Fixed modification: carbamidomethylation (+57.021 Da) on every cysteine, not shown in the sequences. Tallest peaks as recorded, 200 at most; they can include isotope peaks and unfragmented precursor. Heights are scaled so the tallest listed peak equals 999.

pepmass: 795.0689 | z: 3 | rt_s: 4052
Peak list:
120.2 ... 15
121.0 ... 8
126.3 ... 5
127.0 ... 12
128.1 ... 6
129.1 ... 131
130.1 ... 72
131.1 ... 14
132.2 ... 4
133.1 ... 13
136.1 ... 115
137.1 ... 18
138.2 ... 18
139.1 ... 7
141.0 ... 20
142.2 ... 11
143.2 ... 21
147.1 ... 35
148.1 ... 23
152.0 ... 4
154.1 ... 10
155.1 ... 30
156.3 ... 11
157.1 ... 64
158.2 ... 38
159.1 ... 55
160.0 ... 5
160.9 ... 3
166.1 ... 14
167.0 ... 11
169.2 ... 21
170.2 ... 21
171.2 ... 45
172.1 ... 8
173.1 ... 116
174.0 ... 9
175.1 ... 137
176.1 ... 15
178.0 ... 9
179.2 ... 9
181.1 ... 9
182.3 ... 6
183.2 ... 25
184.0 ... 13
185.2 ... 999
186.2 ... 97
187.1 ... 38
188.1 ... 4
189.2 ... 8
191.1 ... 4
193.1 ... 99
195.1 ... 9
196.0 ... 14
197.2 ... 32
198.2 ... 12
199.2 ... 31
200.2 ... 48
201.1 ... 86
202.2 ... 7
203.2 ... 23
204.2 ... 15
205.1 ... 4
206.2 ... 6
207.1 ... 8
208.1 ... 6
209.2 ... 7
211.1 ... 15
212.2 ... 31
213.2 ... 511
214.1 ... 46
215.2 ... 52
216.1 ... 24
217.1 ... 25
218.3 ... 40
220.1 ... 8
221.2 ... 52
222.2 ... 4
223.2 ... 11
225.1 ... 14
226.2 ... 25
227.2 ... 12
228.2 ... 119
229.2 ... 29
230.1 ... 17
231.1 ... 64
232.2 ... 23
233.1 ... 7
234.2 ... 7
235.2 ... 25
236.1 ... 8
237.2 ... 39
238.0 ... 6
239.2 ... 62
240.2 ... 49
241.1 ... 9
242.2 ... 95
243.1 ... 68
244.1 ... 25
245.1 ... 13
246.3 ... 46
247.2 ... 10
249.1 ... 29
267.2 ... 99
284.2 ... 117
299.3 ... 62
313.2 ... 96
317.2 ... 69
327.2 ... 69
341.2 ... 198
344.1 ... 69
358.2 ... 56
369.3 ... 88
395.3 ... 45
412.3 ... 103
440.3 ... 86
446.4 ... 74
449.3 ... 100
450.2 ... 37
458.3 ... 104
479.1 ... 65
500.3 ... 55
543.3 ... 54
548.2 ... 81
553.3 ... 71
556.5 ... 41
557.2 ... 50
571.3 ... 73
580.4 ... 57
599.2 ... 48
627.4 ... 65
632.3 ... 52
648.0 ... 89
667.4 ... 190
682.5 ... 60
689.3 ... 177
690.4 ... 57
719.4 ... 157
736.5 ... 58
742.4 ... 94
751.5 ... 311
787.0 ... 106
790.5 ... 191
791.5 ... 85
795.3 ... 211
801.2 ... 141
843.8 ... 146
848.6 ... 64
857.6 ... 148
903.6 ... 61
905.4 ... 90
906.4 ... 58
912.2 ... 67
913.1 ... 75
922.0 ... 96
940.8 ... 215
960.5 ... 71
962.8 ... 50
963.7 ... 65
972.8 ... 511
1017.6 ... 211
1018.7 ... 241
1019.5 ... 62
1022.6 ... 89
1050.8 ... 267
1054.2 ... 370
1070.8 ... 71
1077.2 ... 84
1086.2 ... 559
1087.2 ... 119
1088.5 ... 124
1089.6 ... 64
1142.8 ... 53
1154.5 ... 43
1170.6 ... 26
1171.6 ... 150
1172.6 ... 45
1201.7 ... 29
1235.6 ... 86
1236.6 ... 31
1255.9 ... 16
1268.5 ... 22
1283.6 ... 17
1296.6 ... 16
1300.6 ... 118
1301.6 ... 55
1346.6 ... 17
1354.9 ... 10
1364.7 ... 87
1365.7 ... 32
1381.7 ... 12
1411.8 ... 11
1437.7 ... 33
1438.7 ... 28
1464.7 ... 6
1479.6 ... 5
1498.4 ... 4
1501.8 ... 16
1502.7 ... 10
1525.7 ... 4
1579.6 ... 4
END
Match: VLAGVTEIVHEM[Oxidation]AGGLTGGEEAAR - 99%
Modifications: oxidation on M12; Chemical formula: C100H167N29O36S; Theoretical neutral mass: 2382.1849 Da; Mass error: -0.0 ppm; Share of listed intensity explained: 47%; Neutral mass: 2382.185 Da
Matched peaks: a2+ at 185.2, y22++ at 1086.2, b2+ at 213.2, y19++ at 972.8, y15++ at 751.5, y21++ at 1050.8, y11+ at 1017.6, b4+ at 341.2, y8+ at 790.5, y7+ at 689.3, y17++ at 857.6, y16++ at 801.2, y1+ at 175.1, y12+ at 1088.5, y2-H2O+ at 228.2, b3+ at 284.2, a5+ at 412.3, a4+ at 313.2, y18++ at 922.0, y15-H2O++ at 742.4, b19++ at 905.4, y14+ at 1364.7, y13+ at 1235.6, b5+ at 440.3, y8+ iso1 at 791.5, y22-H2O++ at 1077.2, y4+ at 446.4, y10+ at 960.5, y3+ at 317.2, y1-H2O+ at 157.1, y12+ iso1 at 1089.6, y9+ at 903.6, y7+ iso1 at 690.4, y3++ at 159.1, y6+ at 632.3, y2+ at 246.3, y14+ iso1 at 1365.7, y13+ iso1 at 1236.6

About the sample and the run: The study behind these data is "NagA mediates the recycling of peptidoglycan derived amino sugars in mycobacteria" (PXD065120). The sample is from Mycolicibacterium smegmatis. Recorded for this sample: material: whole cells; medium: Middlebrook 7H9; time: mid-exponential phase (OD600 0.8); genotype: nagA deletion mutant. Enzymatic digestion was performed using trypsin. Which instrument? Orbitrap Fusion. MS2 resolution: low (0.5 m/z tolerance).